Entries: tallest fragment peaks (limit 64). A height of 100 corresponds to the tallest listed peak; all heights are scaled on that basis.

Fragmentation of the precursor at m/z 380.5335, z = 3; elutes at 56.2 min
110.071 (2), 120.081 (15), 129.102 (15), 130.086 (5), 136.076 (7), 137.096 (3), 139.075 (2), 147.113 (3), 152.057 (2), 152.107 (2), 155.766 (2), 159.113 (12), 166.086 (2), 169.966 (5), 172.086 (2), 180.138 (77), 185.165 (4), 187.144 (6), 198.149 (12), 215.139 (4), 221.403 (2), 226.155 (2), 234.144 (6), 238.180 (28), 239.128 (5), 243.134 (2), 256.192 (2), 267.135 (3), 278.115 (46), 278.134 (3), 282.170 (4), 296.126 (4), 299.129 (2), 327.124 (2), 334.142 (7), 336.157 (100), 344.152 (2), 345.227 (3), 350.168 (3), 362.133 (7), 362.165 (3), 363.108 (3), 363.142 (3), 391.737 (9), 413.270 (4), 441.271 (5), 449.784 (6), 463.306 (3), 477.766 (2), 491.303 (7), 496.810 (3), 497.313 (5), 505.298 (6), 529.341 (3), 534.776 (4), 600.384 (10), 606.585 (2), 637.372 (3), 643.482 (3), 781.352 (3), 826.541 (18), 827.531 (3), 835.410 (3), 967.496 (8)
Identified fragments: y1-H2O = 129.102; y1-NH3 = 130.086; Y immonium = 136.076; y1 = 147.113; y2 = 234.144; b3 = 336.157; y8 2+ = 534.776; y7 = 967.496
Proposed peptides:
1. ATYRDWISK, probability 98%
PTMs: none
Theoretical neutral mass: 1138.5771 Da
Intensity explained: 28%
Protein's organism: Homo sapiens
Measured neutral mass: 1138.579 Da
Order taken from the database: R4-I7

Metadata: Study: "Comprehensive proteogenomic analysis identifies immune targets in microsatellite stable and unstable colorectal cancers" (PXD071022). The sample material stems from Homo sapiens. Sample conditions: material: primary tumor tissue (colon); clinical group: gastrointestinal stromal tumor; extract: HLA class I peptides (W6/32 immunoprecipitation). Which protease was used? None; the peptides were measured undigested. Data acquired on Orbitrap Ascend.